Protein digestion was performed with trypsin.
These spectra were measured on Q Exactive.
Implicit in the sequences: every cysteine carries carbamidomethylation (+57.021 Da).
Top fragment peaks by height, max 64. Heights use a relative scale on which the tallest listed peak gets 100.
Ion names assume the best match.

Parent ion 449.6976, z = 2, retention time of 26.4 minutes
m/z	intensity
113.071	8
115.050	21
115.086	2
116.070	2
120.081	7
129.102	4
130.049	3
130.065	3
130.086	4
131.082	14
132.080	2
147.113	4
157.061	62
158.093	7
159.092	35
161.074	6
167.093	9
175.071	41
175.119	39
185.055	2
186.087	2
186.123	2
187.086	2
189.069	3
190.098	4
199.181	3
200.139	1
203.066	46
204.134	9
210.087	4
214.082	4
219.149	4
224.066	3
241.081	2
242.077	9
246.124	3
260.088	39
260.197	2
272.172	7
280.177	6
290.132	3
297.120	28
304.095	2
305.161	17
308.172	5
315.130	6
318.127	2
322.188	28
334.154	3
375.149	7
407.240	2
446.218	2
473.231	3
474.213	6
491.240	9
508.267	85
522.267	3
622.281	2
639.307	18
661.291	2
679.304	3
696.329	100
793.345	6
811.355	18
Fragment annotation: {"175.119": "y1 +R", "322.188": "y2 +F", "508.267": "y3 +W", "639.307": "y4 +M", "696.329": "y5 +G", "811.355": "y6 +D", "203.066": "b2 +SD", "260.088": "b3 +G", "158.093": "y1-NH3", "305.161": "y2-NH3", "491.240": "y3-NH3", "622.281": "y4-NH3", "679.304": "y5-NH3", "793.345": "y6-H2O", "185.055": "b2-H2O", "242.077": "b3-H2O", "175.071": "a2", "161.074": "int(GM-CO)", "189.069": "int(GM)", "290.132": "int(MW-CO)", "304.095": "int(DGM)", "318.127": "int(MW)", "334.154": "int(WF)", "375.149": "int(GMW)", "120.081": "Imm-F", "159.092": "Imm-W"}
Ranking:
1. SDGMWFR	0.99
Mods: none
Monoisotopic mass: 897.3803 Da
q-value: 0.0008
Precursor neutral mass: 897.381 Da
Residues the ladder does not order: none